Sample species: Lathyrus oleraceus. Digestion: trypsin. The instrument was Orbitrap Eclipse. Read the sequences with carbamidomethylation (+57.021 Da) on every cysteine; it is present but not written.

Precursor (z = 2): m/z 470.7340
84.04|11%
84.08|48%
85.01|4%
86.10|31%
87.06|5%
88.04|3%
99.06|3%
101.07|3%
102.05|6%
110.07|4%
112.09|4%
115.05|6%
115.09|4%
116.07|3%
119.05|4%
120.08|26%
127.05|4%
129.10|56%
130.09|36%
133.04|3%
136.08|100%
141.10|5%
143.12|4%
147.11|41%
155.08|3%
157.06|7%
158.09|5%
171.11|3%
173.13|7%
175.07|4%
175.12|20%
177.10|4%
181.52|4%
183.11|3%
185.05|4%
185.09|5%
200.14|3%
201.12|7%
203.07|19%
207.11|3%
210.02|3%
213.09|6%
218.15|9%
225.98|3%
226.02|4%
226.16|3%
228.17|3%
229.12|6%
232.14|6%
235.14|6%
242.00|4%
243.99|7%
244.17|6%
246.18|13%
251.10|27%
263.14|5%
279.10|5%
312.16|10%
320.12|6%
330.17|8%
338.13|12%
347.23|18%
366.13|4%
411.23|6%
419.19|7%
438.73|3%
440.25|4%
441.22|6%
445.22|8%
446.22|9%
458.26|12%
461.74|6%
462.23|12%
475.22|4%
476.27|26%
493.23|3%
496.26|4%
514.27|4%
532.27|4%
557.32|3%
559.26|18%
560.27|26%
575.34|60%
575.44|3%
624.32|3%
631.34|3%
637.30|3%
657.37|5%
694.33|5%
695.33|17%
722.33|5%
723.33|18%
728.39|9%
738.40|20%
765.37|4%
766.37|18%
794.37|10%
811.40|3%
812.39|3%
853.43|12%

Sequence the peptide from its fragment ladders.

Converting the precursor at m/z 470.7340 (2+) to neutral mass gives 939.453 Da.

y ladder, starting at 19.018 for water plus a proton, read from the C-terminus:
y1 147.11: +128.09 = K
y2 246.18: +99.07 = V
y3 347.23: +101.05 = T
y4 476.27: +129.04 = E
y5 575.34: +99.07 = V
y6 738.40: +163.06 = Y
y7 853.43: +115.03 = D
Last y -> MH+ (whole peptide): 87.03 = S

b ions: N-terminus first, starting mass one proton (1.007):
b2 203.07: +202.06 = a gap consistent with A + M, or D + S
b3 366.13: +163.06 = Y

The peptide SDYVETVK is the match, with a theoretical mass of 939.455 Da.

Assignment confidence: 0.99
Annotation: 136.08 Y immonium, 575.34 y5, 129.10 y1-H2O, 84.08 K-NH3 immonium, 147.11 y1, 130.09 y1-NH3, 476.27 y4, 738.40 y6, 203.07 b2, 347.23 y3, 246.18 y2, 338.13 a3, 462.23 prec-NH3²⁺, 853.43 y7, 458.26 y4-H2O, 84.04 E-H2O immonium, 312.16 VET-H2O internal, 330.17 VET internal, 102.05 E immonium, 366.13 b3, 185.05 b2-H2O, 175.07 a2, 88.04 D immonium, 557.32 y5-H2O, 228.17 y2-H2O, 493.23 YVET internal